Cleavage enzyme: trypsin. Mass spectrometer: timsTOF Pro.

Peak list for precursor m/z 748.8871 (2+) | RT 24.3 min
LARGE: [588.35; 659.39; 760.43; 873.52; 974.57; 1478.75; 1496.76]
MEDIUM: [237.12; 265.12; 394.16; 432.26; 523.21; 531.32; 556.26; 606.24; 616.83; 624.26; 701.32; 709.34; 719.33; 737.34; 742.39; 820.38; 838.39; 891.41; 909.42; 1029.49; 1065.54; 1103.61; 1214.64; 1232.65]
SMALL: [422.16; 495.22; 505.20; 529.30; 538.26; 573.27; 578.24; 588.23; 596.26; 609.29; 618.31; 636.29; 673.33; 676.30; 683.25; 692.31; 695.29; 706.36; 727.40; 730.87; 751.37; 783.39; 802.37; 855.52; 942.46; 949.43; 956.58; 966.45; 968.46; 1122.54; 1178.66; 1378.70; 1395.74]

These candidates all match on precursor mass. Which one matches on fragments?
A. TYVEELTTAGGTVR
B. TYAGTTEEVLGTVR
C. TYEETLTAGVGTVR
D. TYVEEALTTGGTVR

Option: C; peptide: TYEETLTAGVGTVR. b and y ions with a match: 6 for A, 6 for B, 19 for C and 6 for D.

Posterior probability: 99%
Peak assignments: {"y8": 760.43, "y6": 588.35, "precursor": 1496.76, "y10": 974.57, "y9": 873.52, "y7": 659.39, "y12": 1232.65, "y11": 1103.61, "b6-H2O": 719.33, "y4": 432.26, "b5-H2O": 606.24, "b3": 394.16, "b4": 523.21, "b8-H2O": 891.41, "y12-H2O": 1214.64, "b7": 838.39, "b6": 737.34, "b5": 624.26, "b7-H2O": 820.38, "b8": 909.42, "y5": 531.32, "a2": 237.12, "y12++": 616.83, "b2": 265.12, "b4-H2O": 505.20, "b9": 966.45, "int(YEE)": 422.16, "y13-NH3": 1378.70, "b11": 1122.54, "a5": 596.26}